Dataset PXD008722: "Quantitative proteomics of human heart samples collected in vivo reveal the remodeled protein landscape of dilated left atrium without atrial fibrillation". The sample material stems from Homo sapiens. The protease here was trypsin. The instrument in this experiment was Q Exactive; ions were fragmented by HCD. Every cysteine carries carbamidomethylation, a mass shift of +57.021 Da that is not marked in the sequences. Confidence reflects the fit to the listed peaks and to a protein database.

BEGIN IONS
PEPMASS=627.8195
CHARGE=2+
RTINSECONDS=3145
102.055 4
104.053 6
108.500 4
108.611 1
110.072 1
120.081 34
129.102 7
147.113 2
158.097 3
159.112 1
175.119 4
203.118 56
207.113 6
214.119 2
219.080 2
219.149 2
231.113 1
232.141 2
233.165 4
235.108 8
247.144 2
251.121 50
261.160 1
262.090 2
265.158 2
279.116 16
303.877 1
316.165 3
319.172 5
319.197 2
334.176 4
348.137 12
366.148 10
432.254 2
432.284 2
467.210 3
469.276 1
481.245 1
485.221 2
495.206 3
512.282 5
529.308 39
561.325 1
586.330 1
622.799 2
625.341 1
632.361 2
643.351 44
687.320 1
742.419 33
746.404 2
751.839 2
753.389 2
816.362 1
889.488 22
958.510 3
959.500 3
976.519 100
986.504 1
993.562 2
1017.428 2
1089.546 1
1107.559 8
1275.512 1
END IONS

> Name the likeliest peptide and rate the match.
#1 FMSFVNPLSGR (prob. 99%)

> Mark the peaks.
104.053: imm(M)
120.081: imm(F)
175.119: y_1
207.113: int(SF-28)
214.119: int(VN)
219.080: int(MS)
219.149: int(FV-28)
232.141: y_2
235.108: int(SF)
247.144: int(FV)
251.121: a_2
265.158: y_5^2
279.116: b_2
316.165: int(SFV-18)
319.172: y_3
334.176: int(SFV)
348.137: b_3-18
366.148: b_3
432.254: y_4
495.206: b_4-18
512.282: y_5-17
529.308: y_5
625.341: y_6-18
643.351: y_6
742.419: y_7
889.488: y_8
958.510: y_9-18
959.500: y_9-17
976.519: y_9
1089.546: y_10-18
1107.559: y_10

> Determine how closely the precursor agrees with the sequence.
Calculated m/z 627.8186 implies an error of +1.4 ppm.

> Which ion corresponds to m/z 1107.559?
Assignment for m/z 1107.559: y_10, i.e. the last 10 residues (MSFVNPLSGR), charge 1+.

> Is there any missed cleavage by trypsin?
No missed sites.